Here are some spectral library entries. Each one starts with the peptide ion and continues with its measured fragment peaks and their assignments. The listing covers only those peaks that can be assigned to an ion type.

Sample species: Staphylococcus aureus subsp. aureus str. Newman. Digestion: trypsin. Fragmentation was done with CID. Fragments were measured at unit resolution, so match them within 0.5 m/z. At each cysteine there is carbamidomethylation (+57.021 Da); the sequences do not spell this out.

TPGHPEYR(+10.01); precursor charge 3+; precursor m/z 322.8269
136.03:353 (imm(Y)),
171.10:251 (a2),
287.67:3445 (y4^2+),
289.16:6343 (y7^3+),
348.22:201 (y2),
356.23:2435 (y5^2+),
384.70:2235 (y6^2+),
393.31:1117 (b4),
433.23:10000 (y7^2+),
574.34:463 (y4)
P(correct): 0.99

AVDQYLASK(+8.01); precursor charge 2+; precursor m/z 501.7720
171.12:910 (b2),
242.23:416 (y2),
286.21:408 (b3),
313.24:872 (y3),
426.36:589 (y4),
466.32:2879 (y8^2+),
577.38:499 (b5),
589.45:1379 (y5),
690.40:972 (b6),
717.50:729 (y6),
761.52:460 (b7),
831.54:1274 (b8-NH3),
832.51:10000 (y7)
P(correct): 0.99

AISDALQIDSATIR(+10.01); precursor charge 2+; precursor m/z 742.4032
369.24:571 (b4-H2O),
399.31:1492 (y3),
430.32:523 (a5),
440.22:1060 (b5-H2O),
458.28:1896 (b5),
470.44:1255 (y4),
543.48:676 (a6),
553.38:911 (b6-H2O),
557.41:2603 (y5),
571.33:3469 (b6),
641.55:2195 (y12-H2O^2+),
650.40:3706 (y12^2+),
671.46:1593 (a7),
672.45:9126 (y6),
699.47:3413 (b7),
700.57:551 (b7 isotope),
733.35:2091 (precursor-H2O^2+),
784.52:862 (a8),
785.54:8286 (y7),
794.51:759 (b8-H2O),
812.45:3560 (b8),
895.63:862 (y8-H2O),
913.62:10000 (y8),
914.73:364 (y8 isotope),
927.57:1975 (b9),
996.56:387 (b10-H2O),
1014.61:609 (b10),
1026.70:4595 (y9),
1067.71:1002 (b11-H2O),
1085.56:1605 (b11),
1097.78:1062 (y10),
1212.75:605 (y11),
1299.87:2996 (y12 or b13)
P(correct): 0.99

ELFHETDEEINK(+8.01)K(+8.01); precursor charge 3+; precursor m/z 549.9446
243.20:704 (b2),
291.23:531 (y2),
324.15:2170 (y5^2+),
379.60:8453 (b6^2+),
388.63:9279 (y6^2+),
405.38:2314 (y3),
469.26:4647 (y11^3+),
496.75:2196 (y8^2+),
509.33:1787 (b4-H2O),
518.12:5852 (y4),
519.23:642 (y4 isotope),
561.51:3076 (y9^2+),
629.77:6719 (y10^2+),
638.42:1759 (b5-H2O),
639.55:597 (b5-H2O isotope),
647.45:2466 (y5),
703.27:8529 (y11^2+),
747.29:2956 (b12^2+),
776.52:951 (y6),
854.42:10000 (b7-H2O),
855.46:3465 (b7-H2O isotope),
872.43:1426 (b7),
873.59:606 (b7 isotope),
983.47:3538 (b8-H2O),
984.48:892 (b8-H2O isotope),
1001.49:590 (b8),
1112.58:2248 (b9-H2O),
1113.66:753 (b9-H2O isotope)
P(correct): 0.99

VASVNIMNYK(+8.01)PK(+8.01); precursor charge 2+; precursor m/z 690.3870
240.19:624 (b3-H2O),
252.16:1043 (y2),
339.37:779 (b4-H2O),
388.44:747 (y3),
551.50:952 (y4),
561.87:1438 (y9^2+),
566.51:412 (b6-H2O),
567.43:611 (b6-NH3),
605.32:7573 (y10^2+),
665.53:2058 (y5),
666.50:423 (y5 isotope),
681.33:10000 (precursor-H2O^2+),
796.56:5186 (y6),
797.55:871 (y6 isotope),
909.66:2654 (y7),
1006.65:1152 (y8-NH3),
1023.71:5093 (y8),
1024.81:1036 (y8 isotope),
1122.75:677 (y9),
1128.74:829 (b10),
1209.67:1326 (y10)
P(correct): 0.99